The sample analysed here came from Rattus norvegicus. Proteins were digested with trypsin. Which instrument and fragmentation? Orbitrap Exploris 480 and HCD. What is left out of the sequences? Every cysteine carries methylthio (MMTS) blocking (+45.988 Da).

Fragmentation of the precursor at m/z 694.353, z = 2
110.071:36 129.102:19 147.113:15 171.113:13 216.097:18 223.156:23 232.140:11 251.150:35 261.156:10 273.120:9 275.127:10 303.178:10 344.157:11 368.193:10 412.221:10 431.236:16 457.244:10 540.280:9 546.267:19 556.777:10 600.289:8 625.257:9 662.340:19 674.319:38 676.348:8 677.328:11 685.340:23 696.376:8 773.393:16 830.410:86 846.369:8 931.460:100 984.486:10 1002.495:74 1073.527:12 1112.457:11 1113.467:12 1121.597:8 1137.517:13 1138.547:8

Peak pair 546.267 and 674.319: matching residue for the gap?
They sit 128.052 apart, and that matches glutamine (Q) (residue mass 128.059).

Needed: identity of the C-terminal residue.
R, arginine.

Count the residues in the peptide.
Length: 14 residues.

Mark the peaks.
| m/z | ion |
|---|---|
| 232.140 | y2+ +GR |
| 303.178 | y3+ +A |
| 431.236 | y4+ +Q |
| 546.267 | y5+ +D |
| 674.319 | y6+ +Q |
| 773.393 | y7+ +V |
| 830.410 | y8+ +G |
| 931.460 | y9+ +T |
| 1002.495 | y10+ +A |
| 171.113 | b2+ +LG |
| 457.244 | b5+ +SQA |
| 984.486 | y10-H2O+ |
| 556.777 | y11-H2O++ |
| 600.289 | y12-H2O++ |
| 368.193 | b4-H2O+ |
| 540.280 | b6-H2O+ |
| 1138.547 | b12-H2O+ |
| 685.340 | precursor-H2O++ |
| 216.097 | internal SQ |
| 273.120 | internal GSQ |
| 344.157 | internal GSQA |

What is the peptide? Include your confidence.
LGSQATGVQDQAGR
Assignment confidence: very strong
Next best: none in contention

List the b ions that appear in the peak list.
b2 and b5.